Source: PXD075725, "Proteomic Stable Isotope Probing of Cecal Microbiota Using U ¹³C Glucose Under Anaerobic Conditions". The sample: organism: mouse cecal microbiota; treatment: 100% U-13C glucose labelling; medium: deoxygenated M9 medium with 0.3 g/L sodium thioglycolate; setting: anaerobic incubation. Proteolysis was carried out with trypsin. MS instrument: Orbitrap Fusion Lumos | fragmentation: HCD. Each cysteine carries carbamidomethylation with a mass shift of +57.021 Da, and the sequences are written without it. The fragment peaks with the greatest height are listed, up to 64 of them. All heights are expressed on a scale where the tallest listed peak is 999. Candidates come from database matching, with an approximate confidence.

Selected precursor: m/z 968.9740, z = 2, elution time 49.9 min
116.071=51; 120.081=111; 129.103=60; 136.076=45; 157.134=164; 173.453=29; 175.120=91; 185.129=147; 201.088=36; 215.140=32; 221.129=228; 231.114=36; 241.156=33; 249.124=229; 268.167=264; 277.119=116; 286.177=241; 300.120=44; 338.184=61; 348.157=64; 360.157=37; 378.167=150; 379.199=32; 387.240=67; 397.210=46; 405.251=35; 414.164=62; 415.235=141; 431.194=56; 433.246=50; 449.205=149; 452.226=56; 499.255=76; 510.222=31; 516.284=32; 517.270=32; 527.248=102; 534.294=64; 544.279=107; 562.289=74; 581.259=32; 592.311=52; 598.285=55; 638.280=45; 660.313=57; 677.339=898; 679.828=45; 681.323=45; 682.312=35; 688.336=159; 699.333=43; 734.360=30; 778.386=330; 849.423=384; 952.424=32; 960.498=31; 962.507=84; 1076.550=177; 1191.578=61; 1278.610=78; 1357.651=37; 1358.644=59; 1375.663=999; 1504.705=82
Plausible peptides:
1. ALTFEPSDNLATPQNYR, probability 0.99
Calculated monoisotopic mass: 1935.9327 Da
Cleavages seen: 14 of 16
Assigned peaks: y12 1375.663; y5 677.339; y7 849.423; y6 778.386; b3-H2O 268.167; b3 286.177; TF internal 249.124; TF-CO internal 221.129; y9 1076.550; a2 157.134; y12^2+ 688.336; TFE internal 378.167; b2 185.129; b4-H2O 415.235; FE internal 277.119; F immonium 120.081; b5-H2O 544.279; PSDNL internal 527.248; y1 175.120; y8 962.507; y13 1504.705; y11 1278.610; b5 562.289; a5 534.294; PSDN internal 414.164; y2 338.184; y10 1191.578; y12-NH3 1358.644; y5-NH3 660.313; y3 452.226; PSDNLA internal 598.285; b4 433.246; y12-NH3^2+ 679.828; Y immonium 136.076; PSD internal 300.120; TFE-H2O internal 360.157; TF-H2O internal 231.114; a4 405.251; LT internal 215.140